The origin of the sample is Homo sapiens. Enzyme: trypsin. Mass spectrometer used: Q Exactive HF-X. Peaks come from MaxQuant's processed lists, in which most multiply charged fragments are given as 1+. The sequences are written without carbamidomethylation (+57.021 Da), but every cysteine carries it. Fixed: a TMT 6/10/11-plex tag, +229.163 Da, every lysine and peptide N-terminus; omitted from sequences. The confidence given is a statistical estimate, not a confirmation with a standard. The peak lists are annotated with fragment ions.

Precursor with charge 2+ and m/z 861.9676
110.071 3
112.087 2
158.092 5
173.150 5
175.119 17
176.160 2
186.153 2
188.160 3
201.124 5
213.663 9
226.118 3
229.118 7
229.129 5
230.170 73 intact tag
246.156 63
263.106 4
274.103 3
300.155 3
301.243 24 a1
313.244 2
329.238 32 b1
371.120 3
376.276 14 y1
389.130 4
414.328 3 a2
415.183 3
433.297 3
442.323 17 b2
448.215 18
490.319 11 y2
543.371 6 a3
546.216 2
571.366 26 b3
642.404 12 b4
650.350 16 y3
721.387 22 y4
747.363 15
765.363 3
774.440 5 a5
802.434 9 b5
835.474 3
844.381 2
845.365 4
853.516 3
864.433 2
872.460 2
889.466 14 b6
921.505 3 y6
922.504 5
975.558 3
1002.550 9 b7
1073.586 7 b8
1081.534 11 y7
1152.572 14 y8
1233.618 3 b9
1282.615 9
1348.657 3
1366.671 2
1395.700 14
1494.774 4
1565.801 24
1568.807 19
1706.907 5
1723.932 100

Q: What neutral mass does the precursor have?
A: Neutral mass = 2 × (m/z − 1.00728) = 1721.921 Da.

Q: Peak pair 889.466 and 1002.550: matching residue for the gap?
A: Measured gap 113.084 versus residue mass 113.084: a match to leucine or isoleucine (L/I).

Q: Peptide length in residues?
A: Length: 11 residues.

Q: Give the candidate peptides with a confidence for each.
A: VLEACSIACNK - 99%

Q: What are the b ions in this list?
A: b1, b2, b3, b4, b5, b6, b7, b8 and b9.